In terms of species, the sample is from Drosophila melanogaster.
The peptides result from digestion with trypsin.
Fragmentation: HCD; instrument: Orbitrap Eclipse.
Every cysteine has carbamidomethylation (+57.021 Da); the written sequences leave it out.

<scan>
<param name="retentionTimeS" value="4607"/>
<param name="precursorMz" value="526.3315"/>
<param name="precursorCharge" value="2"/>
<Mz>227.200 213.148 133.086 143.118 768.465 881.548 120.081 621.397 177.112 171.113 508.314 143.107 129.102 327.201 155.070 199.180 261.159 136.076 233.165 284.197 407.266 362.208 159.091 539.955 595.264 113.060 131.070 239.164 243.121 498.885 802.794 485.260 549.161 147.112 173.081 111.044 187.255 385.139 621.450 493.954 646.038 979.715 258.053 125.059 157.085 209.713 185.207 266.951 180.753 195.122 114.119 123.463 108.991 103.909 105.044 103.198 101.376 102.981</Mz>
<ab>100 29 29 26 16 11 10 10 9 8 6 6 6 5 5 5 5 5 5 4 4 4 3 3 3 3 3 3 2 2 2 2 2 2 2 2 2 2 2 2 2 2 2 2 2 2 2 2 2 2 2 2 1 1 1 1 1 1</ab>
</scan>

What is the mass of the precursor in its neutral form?
The expression (m/z − 1.00728) × 2 evaluates to 1050.648 Da.

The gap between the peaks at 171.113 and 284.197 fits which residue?
Peak-to-peak difference 113.084; matches leucine or isoleucine (L/I), residue mass 113.084.

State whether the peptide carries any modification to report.
No, there is none to report.

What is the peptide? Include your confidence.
{"GILFLTFIK": 0.99}

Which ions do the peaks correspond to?
120.081 Imm-F; 129.102 y1-H2O; 143.118 a2; 147.112 y1; 171.113 b2; 284.197 b3; 362.208 int. FLT; 407.266 y3; 508.314 y4; 621.397 y5; 768.465 y6; 881.548 y7

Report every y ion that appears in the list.
y1, y3, y4, y5, y6 and y7.

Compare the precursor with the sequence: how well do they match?
Theoretical m/z 526.3312; mass error +0.7 ppm.